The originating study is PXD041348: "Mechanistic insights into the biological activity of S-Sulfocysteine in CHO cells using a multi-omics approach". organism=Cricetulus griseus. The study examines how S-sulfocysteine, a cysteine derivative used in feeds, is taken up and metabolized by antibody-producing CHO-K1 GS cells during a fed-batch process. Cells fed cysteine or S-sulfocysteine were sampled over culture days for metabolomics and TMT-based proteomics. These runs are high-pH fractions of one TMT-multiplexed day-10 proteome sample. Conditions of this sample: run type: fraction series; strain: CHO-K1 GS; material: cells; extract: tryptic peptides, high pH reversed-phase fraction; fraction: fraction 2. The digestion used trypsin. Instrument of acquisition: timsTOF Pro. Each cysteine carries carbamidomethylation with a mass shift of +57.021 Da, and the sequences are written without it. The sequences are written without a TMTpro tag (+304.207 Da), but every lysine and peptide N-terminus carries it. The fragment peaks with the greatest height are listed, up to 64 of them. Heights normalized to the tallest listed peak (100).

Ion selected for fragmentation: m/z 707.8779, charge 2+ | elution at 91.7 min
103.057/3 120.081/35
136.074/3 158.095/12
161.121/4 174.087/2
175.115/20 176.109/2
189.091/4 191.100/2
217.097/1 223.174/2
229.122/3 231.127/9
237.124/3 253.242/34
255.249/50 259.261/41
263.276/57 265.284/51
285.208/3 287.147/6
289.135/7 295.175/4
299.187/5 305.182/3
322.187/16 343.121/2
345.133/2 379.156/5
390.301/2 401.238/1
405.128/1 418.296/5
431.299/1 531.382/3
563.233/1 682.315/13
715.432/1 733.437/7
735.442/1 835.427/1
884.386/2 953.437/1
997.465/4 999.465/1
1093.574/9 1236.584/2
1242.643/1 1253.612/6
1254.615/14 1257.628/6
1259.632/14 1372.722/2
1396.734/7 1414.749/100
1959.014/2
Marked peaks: {"120.081": "immonium F", "158.095": "y(1)-NH3", "322.187": "y(2)", "390.301": "a(1)", "418.296": "b(1)", "531.382": "b(2)", "682.315": "y(6)", "715.432": "b(4)-H2O", "733.437": "b(4)", "884.386": "y(8)", "997.465": "y(9)", "1093.574": "b(8)", "1414.749": "prec"}
Putative IDs:
#1 IISDTSGDFR | low, 55%